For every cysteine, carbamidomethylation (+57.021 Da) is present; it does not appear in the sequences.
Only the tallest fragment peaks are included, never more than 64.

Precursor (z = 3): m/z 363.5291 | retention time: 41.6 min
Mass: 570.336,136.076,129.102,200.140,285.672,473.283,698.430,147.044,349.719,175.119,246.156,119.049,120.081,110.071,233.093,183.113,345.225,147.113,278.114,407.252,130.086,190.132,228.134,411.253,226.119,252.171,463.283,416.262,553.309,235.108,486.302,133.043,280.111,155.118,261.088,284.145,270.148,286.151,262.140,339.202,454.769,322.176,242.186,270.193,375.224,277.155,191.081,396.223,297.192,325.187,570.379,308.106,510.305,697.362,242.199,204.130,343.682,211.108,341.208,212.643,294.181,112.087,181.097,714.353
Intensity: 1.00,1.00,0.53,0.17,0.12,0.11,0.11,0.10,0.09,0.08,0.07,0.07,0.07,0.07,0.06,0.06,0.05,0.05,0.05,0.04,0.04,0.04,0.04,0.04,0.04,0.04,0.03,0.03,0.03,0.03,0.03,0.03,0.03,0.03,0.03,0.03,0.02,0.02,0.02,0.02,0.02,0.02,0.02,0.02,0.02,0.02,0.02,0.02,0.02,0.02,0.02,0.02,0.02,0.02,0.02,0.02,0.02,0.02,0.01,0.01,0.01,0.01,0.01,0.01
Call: RLHCFLDK (high)
Modified residues: only the fixed ones; Monoisotopic mass: 1087.5597 Da; Precursor mass error: +5.3 ppm; Intensity explained: 20%; Cleavages seen: 6 of 7; Protein: Aminotransferase (GQ588_02985, A0A857DFL7); Residues: 387-394; Taxon: Dehalobacter restrictus; Residues the ladder does not order: R1-L2
Interpreted peaks:
| m/z | ion |
|---|---|
| 110.071 | imm(H) |
| 112.087 | imm(R-NH3) |
| 120.081 | imm(F) |
| 129.102 | y1-H2O |
| 130.086 | y1-NH3 |
| 133.043 | imm(C(cam)) |
| 147.113 | y1 |
| 204.130 | b3²⁺ |
| 242.199 | a2 |
| 262.140 | y2 |
| 270.193 | b2 |
| 284.145 | b4²⁺ |
| 375.224 | y3 |
| 407.252 | b3 |
| 714.353 | b5 |
Probable second peptide in the scan: YNIKPGAVAR/3 at m/z 363.55, with y1 175.119, y2 246.156, b2 278.114, y3 345.225, y4 416.262, y5 473.283, y6 570.336, y7 698.430

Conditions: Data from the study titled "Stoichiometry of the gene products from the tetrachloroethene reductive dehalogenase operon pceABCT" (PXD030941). The biological material was derived from Dehalobacter restrictus. The enzyme used for digestion was trypsin. Instrument: Orbitrap Exploris 480, HCD.